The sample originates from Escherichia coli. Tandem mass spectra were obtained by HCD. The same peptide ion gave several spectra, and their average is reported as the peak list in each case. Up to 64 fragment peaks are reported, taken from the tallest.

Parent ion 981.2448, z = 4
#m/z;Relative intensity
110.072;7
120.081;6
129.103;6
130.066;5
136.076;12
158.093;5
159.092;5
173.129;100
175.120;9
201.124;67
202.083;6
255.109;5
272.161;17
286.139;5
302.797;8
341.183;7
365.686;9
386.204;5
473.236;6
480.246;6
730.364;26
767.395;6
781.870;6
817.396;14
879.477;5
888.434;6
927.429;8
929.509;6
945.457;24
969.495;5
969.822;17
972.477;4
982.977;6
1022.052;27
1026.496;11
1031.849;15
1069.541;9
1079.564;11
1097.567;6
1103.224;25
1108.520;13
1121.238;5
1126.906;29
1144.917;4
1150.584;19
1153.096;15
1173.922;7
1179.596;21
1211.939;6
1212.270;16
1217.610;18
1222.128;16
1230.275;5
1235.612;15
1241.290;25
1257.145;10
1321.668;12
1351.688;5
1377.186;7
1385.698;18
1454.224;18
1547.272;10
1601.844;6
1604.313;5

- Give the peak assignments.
  173.129 -> a2+, 201.124 -> b2+, 1126.906 -> y29+++, 1022.052 -> y18++, 730.364 -> y6+, 1103.224 -> y28+++, 1241.290 -> y33+++, 945.457 -> y9+, 1179.596 -> y31+++, 1150.584 -> y30+++, 1217.610 -> y32+++, 1385.698 -> y24++, 1454.224 -> y25++, 969.822 -> y25+++, 272.161 -> b3+, 1153.096 -> y20++, 1031.849 -> y26+++, 817.396 -> y7+, 1108.520 -> y10+, 1321.668 -> y23++, 136.076 -> imm. Y, 1079.564 -> y19++, 1257.145 -> y22++, 1547.272 -> y26++, 365.686 -> y6++, 1069.541 -> y27+++, 175.120 -> y1+, 1377.186 -> y24-NH3++, 110.072 -> imm. H, 120.081 -> imm. F, 888.434 -> y8+, 202.083 -> int(NS), 1601.844 -> y15+, 473.236 -> b5+, 159.092 -> imm. W, 158.093 -> y1-NH3+, 386.204 -> b4+, 879.477 -> y16++

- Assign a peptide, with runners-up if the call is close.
  SLANSAATLWHQEAHFDWVRPGIILYGASPSGQWR
Estimated confidence: confident
Runners-up: none close

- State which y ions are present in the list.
  y1, y6, y7, y8, y9, y10, y15, y16, y18, y19, y20, y22, y23, y24, y25, y26, y27, y28, y29, y30, y31, y32 and y33.

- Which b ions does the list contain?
  b2, b3, b4 and b5.

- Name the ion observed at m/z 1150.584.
  The ion y30+++ gives the peak at m/z 1150.584; it corresponds to the last 30 residues (AATLWHQEAHFDWVRPGIILYGASPSGQWR), charge 3+.